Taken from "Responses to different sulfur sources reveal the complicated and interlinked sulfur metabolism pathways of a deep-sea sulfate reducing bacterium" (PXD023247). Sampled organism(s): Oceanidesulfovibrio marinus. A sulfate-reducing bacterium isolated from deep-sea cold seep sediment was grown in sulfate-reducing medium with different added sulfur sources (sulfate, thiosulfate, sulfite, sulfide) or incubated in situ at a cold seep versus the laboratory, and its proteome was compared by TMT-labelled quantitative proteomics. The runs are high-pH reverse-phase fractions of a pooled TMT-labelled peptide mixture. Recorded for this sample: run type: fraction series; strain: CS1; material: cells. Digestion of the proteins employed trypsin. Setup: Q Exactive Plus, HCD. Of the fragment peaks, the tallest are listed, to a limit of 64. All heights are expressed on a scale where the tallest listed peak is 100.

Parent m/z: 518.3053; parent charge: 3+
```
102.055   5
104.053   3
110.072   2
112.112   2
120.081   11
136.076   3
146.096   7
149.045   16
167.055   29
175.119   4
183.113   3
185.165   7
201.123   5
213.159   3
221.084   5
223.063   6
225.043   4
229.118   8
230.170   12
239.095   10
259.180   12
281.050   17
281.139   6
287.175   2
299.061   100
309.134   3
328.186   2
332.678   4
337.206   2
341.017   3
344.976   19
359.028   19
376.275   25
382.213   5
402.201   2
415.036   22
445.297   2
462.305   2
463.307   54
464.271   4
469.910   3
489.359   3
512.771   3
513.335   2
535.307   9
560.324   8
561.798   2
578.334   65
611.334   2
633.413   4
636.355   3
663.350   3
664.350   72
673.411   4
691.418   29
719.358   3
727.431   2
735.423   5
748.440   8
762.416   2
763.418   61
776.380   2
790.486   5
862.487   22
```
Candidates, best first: {"(tmt)-SFAEVVLDSK(tmt)": 0.99}
Molecular formula: C65[13C]8H119N13[15N]2O21; Monoisotopic mass: 1551.8914 Da; Error: +1.7 ppm; Bonds covered: 8 of 9; Observed mass: 1551.894 Da; Order not shown by the fragments: S1-F2
Peaks accounted for: 664.350 b4+; 578.334 y3+; 763.418 b5+; 463.307 y2+; 691.418 y4+; 376.275 y1+; 862.487 b6+; 230.170 cleaved tag; 120.081 imm(F); 535.307 b3+; 560.324 y3-H2O+; 229.118 internal EV; 185.165 internal VL-CO; 790.486 y5+; 735.423 a5+; 102.055 imm(E); 201.123 internal EV-CO; 673.411 y4-H2O+; 464.271 b2+; 213.159 internal VL; 636.355 a4+; 445.297 y2-H2O+; 337.206 y4-H2O++; 328.186 internal EVV